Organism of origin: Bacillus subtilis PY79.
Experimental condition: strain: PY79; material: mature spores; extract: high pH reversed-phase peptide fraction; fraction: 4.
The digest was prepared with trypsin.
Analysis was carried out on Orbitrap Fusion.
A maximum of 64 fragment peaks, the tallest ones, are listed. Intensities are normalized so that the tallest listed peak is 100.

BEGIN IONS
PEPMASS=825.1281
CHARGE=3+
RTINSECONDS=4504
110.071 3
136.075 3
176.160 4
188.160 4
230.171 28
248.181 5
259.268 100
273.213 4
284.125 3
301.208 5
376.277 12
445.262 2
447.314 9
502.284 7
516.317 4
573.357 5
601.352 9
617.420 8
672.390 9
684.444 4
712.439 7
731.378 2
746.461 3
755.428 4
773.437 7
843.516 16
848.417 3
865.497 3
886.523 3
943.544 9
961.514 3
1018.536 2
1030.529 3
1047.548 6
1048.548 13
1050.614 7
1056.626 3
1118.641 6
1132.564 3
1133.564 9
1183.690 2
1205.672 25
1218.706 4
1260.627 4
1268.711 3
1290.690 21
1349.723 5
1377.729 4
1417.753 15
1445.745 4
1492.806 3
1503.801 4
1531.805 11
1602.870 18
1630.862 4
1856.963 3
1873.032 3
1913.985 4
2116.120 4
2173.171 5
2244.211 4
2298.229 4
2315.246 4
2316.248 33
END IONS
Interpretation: [+229.1629]-AGSGVATLGLPDSPGVPEGIAK[+229.1629] with a sodium ion in place of a proton (+21.982 Da); the site is not settled
Estimated probability: 0.90
Not ruled out: none close
Source protein: Glutamate-1-semialdehyde 2,1-aminomutase (hemL, P30949) | Location: 156-177 | Precursor neutral mass: 2472.362 Da
Annotation: whole tag = 230.17, a1 = 273.21, int PEG = 284.13, b1 = 301.21, y1 = 376.28, b3 = 445.26, y2 = 447.31, b4 = 502.28, a5 = 573.36, b5 = 601.35, y4 = 617.42, b6 = 672.39, y5 = 746.46, b7-H2O = 755.43, b7 = 773.44, y6 = 843.52, b8 = 886.52, b9 = 943.54, b10 = 1056.63, y10 = 1183.69, b12 = 1290.69, a13 = 1349.72, b13 = 1377.73, y12 = 1417.75, a15 = 1503.80, b15 = 1531.81, a16 = 1602.87, b16 = 1630.86, b18 = 1856.96, y17 = 1873.03, b19 = 1913.99, y21 = 2173.17